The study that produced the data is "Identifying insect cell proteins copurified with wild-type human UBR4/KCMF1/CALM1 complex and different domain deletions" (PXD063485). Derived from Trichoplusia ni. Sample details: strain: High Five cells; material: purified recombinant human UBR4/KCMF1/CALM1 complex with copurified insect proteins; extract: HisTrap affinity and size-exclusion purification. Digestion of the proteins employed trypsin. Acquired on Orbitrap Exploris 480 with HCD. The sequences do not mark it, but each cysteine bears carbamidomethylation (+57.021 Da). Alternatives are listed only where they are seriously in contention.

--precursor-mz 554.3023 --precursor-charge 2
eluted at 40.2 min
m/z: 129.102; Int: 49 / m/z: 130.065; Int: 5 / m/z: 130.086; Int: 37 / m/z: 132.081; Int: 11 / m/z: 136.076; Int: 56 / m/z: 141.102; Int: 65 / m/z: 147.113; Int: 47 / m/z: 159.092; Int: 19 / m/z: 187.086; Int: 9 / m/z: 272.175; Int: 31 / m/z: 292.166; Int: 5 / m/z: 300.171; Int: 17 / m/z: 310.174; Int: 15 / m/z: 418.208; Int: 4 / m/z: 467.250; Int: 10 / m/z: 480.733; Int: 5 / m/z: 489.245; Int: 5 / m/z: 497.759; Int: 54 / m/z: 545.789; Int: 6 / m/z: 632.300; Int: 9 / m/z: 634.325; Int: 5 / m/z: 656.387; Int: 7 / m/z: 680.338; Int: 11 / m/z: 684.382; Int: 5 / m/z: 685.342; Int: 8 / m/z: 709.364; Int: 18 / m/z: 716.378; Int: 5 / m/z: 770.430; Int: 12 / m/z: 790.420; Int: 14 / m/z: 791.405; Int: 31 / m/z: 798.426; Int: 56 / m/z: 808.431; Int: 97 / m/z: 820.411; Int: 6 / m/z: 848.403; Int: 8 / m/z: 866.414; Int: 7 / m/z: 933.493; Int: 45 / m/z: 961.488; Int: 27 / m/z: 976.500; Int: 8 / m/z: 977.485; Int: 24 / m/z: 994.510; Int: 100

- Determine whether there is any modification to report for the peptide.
  Modifications to report: none.

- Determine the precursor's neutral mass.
  1106.590 Da, calculated as (m/z − 1.00728) × 2.

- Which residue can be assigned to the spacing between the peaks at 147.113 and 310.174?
  The gap amounts to 163.061; the matching residue is tyrosine (Y) at residue mass 163.063.

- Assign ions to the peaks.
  [(147.113, "y1"), (310.174, "y2"), (709.364, "y5"), (808.431, "y6"), (994.510, "y7"), (497.759, "y7^2+"), (300.171, "b2"), (684.382, "b5"), (798.426, "b6"), (961.488, "b7"), (129.102, "y1-H2O"), (130.086, "y1-NH3"), (292.166, "y2-H2O"), (790.420, "y6-H2O"), (791.405, "y6-NH3"), (976.500, "y7-H2O"), (977.485, "y7-NH3"), (489.245, "y7-NH3^2+"), (272.175, "a2"), (656.387, "a5"), (770.430, "a6"), (933.493, "a7"), (545.789, "precursor-NH3^2+"), (136.076, "Imm-Y"), (159.092, "Imm-W")]

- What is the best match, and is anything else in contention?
  IWVRENYK
Confidence in the match: 99%